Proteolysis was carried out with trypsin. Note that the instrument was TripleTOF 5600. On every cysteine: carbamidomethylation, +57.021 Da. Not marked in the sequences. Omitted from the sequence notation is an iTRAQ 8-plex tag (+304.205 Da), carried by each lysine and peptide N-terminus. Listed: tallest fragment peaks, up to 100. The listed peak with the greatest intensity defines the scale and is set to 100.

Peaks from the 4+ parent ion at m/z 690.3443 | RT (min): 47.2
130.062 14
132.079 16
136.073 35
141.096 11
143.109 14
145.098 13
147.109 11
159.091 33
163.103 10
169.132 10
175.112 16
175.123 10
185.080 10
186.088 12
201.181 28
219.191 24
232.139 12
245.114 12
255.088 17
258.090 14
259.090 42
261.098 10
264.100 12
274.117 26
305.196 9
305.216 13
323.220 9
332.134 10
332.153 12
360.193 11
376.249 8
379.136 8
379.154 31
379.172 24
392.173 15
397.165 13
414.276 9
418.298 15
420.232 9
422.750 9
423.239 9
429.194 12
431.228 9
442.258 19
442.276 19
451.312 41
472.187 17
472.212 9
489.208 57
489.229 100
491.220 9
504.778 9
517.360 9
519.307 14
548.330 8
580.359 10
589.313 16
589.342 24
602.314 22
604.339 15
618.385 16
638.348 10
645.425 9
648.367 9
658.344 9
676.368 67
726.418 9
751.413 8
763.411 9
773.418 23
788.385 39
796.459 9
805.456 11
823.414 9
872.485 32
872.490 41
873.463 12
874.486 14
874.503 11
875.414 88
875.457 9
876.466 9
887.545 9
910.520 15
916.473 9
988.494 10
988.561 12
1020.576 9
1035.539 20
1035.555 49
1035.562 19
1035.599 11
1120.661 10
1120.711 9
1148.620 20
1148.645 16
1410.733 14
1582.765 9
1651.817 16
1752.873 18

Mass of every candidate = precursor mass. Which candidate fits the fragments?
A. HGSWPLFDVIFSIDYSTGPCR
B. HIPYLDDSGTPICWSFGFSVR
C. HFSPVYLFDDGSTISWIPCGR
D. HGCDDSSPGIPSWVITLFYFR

Choice C (HFSPVYLFDDGSTISWIPCGR). Totals of matched b and y ions: 3 for A, 1 for B, 18 for C and 1 for D.

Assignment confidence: near certain
Labelled peaks:
  136.073 imm(Y)
  159.091 imm(W)
  232.139 y2
  245.114 y4²⁺
  360.193 int(PVY)
  392.173 y3
  414.276 a1
  431.228 int(FSPV)
  442.276 b1
  489.229 y4
  589.342 b2
  602.314 y5
  648.367 b8²⁺
  676.368 b3
  773.418 b4
  788.385 y6
  872.490 b5
  875.414 y7
  988.494 y8
  1035.555 b6
  1148.645 b7
  1410.733 b9
  1582.765 b11
  1651.817 b12-H2O
  1752.873 b13-H2O